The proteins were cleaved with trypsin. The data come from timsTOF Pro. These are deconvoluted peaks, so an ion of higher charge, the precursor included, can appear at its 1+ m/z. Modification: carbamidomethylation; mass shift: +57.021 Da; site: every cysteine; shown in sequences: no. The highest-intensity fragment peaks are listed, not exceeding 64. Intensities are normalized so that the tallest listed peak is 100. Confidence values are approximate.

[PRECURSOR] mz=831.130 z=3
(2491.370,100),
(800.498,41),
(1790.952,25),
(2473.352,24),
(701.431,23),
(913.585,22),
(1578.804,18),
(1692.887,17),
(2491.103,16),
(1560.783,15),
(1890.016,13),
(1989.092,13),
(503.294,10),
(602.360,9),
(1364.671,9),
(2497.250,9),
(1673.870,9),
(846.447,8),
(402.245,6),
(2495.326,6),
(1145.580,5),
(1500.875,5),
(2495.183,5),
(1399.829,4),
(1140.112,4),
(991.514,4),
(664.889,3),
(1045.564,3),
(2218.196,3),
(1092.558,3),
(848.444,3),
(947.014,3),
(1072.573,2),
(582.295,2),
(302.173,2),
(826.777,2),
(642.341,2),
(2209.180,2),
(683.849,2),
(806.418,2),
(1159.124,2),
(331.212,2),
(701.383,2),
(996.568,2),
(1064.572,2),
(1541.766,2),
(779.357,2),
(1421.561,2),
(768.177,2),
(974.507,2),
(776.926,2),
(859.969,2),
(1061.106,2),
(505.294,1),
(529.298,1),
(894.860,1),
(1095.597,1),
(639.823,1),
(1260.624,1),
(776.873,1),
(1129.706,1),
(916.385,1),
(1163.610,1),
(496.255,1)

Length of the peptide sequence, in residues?
Length: 23 residues.

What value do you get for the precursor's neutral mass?
The calculation (m/z − 1.00728) × 3 returns 2490.368 Da.

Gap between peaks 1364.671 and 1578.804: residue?
The gap is 214.133, which matches lysine (K) with hydroxyisobutyrylation, residue mass 214.132.

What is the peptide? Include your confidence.
IVADKDYSVTANSK(+86.04)IVVVTAGVR
Confidence in the match: high, 90%
Other candidates: none

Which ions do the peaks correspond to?
331.21 y3+ | 402.25 y4+ | 503.29 y5+ | 602.36 y6+ | 701.43 y7+ | 800.50 y8+ | 913.59 y9+ | 664.89 y12++ | 1399.83 y13+ | 1500.88 y14+ | 1140.11 y21++ | 642.34 b6+ | 991.51 b9+ | 496.26 b9++ | 1092.56 b10+ | 1163.61 b11+ | 582.30 b11++ | 1364.67 b13+ | 1578.80 b14+ | 846.45 b15++ | 1790.95 b16+ | 1890.02 b17+ | 1989.09 b18+ | 1045.56 b19++ | 2218.20 b21+ | 1159.12 b22++ | 1095.60 y20-H2O++ | 1145.58 b11-H2O+ | 1260.62 b12-NH3+ | 1560.78 b14-H2O+ | 1673.87 b15-H2O+ | 1072.57 b20-NH3++ | 2491.37 precursor+ | 302.17 internal-SK(+86.04) | 529.30 internal-NSK(+86.04)I

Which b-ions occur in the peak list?
b6, b9, b10, b11, b13, b14, b15, b16, b17, b18, b19, b21 and b22.

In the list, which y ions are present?
y3, y4, y5, y6, y7, y8, y9, y12, y13, y14 and y21.

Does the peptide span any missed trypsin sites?
The enzyme failed to cut after K5, giving a count of 1.